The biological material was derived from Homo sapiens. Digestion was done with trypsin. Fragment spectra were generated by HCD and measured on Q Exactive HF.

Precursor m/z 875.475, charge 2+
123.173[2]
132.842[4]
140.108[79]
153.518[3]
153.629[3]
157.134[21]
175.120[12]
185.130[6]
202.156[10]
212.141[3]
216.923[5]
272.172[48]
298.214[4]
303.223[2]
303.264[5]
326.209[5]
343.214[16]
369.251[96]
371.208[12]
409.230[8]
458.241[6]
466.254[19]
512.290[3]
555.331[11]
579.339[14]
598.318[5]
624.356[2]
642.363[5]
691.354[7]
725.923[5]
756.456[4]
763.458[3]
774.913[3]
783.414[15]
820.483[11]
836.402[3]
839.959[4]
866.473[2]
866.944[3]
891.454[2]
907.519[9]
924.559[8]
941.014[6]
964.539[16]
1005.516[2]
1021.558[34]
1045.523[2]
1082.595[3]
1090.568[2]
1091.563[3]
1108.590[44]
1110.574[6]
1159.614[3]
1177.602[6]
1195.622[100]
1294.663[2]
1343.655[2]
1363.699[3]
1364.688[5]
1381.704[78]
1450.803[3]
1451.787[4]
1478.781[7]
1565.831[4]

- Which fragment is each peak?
    157.13 a2
  175.12 y1
  185.13 b2
  272.17 y2
  298.21 internal-LK[Propionyl]
  343.21 internal-K[Propionyl]W-CO
  369.25 b3
  371.21 internal-K[Propionyl]W
  409.23 y3
  458.24 internal-K[Propionyl]WS
  466.25 y4
  555.33 b4
  579.34 y5
  598.32 y12 2+
  624.36 b5-H2O
  642.36 b5
  691.35 y13 2+
  763.46 y6
  783.41 y14 2+
  820.48 y7
  839.96 y15 2+
  866.47 precursor-H2O 2+
  907.52 y8
  964.54 y9
  1021.56 y10
  1091.56 y11-NH3
  1108.59 y11
  1177.60 y12-H2O
  1195.62 y12
  1363.70 y13-H2O
  1364.69 y13-NH3
  1381.70 y13
  1478.78 b14
  1565.83 y14

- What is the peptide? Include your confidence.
  ALK[Propionyl]WSSGGSGK[Propionyl]LGHPR
Posterior probability: 90%